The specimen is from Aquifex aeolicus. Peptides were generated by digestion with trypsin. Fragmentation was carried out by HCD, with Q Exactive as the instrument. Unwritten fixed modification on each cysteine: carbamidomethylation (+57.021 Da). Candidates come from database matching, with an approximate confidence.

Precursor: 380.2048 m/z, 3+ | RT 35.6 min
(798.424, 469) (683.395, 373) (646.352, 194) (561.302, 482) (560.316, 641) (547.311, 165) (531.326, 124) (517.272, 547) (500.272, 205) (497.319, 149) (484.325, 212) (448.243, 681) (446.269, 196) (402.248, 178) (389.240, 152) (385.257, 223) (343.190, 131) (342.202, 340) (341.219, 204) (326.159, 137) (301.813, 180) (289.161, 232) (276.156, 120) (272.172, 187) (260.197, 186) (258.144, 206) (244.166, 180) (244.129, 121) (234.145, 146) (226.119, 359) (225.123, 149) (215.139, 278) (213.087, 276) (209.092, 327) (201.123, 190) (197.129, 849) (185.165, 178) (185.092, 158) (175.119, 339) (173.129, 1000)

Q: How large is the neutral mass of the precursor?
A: 1137.593 Da [(m/z − 1.00728) × 3].

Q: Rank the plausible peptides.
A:
1. DKPDWRPPK 99%

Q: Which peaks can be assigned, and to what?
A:
y7²⁺ 448.243
y6 798.424
y5 683.395
b2-H2O 226.119
y5²⁺ 342.202
y3 341.219
y2 244.166
y4 497.319
b2 244.129

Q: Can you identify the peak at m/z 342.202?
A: The peak at m/z 342.202 is y5²⁺: the last 5 residues (WRPPK), charge 2+.

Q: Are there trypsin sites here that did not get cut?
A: No, none.

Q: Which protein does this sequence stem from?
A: 5,10-methylenetetrahydrofolate reductase (metF, O67422), residues 113 to 121.

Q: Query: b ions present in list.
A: b2.